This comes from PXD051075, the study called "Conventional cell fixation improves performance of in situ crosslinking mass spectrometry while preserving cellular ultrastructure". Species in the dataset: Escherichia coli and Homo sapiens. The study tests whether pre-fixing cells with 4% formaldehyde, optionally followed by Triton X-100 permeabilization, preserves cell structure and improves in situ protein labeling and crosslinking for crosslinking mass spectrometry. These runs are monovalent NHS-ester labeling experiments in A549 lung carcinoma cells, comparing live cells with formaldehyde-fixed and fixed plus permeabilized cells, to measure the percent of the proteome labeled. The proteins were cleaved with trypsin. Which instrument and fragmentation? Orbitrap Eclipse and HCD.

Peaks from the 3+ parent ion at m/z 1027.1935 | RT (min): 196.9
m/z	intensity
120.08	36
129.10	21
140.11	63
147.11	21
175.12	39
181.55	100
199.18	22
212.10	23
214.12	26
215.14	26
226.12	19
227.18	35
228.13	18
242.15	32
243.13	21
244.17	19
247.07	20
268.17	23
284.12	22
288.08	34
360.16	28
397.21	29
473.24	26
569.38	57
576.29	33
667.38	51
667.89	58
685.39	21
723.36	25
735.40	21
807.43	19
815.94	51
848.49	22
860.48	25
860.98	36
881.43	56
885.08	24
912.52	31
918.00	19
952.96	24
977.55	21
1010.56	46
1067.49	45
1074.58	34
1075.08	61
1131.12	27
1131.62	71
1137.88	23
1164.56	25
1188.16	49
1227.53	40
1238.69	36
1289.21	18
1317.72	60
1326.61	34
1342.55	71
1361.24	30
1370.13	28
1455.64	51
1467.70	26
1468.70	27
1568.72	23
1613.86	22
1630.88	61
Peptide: unidentified